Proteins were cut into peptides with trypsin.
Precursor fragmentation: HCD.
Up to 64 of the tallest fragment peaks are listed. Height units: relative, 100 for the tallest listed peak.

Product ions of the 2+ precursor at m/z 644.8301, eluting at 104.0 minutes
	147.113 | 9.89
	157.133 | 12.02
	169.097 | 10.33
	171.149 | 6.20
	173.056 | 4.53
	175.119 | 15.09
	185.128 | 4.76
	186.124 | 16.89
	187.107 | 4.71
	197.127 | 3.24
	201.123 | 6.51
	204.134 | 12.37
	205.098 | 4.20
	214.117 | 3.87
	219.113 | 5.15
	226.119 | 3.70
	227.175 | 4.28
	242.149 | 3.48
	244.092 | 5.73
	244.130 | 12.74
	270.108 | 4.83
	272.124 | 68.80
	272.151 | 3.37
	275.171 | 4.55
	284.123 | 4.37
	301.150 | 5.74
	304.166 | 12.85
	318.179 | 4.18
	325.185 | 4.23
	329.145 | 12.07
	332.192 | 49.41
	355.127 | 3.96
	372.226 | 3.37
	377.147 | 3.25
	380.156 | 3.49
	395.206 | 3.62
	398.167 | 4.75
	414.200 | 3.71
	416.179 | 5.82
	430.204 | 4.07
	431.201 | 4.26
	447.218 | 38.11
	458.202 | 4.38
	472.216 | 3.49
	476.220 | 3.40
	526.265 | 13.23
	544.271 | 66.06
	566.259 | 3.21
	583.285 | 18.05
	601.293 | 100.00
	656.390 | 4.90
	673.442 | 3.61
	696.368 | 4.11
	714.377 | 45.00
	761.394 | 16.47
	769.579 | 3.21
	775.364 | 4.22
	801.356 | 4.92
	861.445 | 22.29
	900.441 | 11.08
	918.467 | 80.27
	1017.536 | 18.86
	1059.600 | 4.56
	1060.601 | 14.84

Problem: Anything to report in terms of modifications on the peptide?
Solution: Yes, it has deamidation on N10.

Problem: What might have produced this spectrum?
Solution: GDVVGFLGPN(deam)GAGK
Est. probability: 0.99

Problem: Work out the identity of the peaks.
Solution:
* 147.113 = y1
* 173.056 = b2
* 186.124 = y2-H2O
* 187.107 = y2-NH3
* 204.134 = y2
* 205.098 = internal-GF
* 244.092 = internal-N(deam)GA
* 244.130 = a3
* 270.108 = internal-GPN(deam)
* 272.124 = b3
* 275.171 = y3
* 301.150 = y7++
* 304.166 = internal-VGF
* 318.179 = internal-GFL
* 332.192 = y4
* 398.167 = internal-PN(deam)GAG
* 447.218 = y5
* 544.271 = y6
* 601.293 = y7
* 714.377 = y8
* 861.445 = y9
* 918.467 = y10
* 1017.536 = y11

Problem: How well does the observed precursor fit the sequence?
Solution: Expected m/z 644.8302; deviation -0.2 ppm.

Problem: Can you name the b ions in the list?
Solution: b2 and b3.